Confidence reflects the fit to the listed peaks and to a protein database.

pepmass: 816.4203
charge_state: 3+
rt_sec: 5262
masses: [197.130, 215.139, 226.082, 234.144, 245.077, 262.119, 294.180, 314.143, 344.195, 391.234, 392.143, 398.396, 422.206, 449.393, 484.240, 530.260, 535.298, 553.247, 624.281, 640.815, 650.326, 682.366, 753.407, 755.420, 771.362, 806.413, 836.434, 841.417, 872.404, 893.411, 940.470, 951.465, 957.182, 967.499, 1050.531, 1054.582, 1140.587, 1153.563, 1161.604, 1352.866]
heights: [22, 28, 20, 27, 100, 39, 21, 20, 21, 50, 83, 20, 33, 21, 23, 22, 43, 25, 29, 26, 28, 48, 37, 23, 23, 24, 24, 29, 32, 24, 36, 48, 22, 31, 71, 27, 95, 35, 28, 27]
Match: QSAVEQQTLANQVVDLVAMGMSK
Estimated confidence: highly likely
Chemical formula: C102H175N29O36S2
Theoretical neutral mass: 2446.2196 Da
Precursor mass error: +8.0 ppm
Explained intensity: 24%
Bond coverage: 9 of 22
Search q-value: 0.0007
Observed mass: 2446.239 Da
Fragment matches:
234.144 y2
422.206 y4
553.247 y5
624.281 y6
836.434 y8
951.465 y9
1050.531 y10
771.362 b7
872.404 b8
314.143 int ANQ

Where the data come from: Digestion protease: trypsin. Fragmentation was carried out by HCD.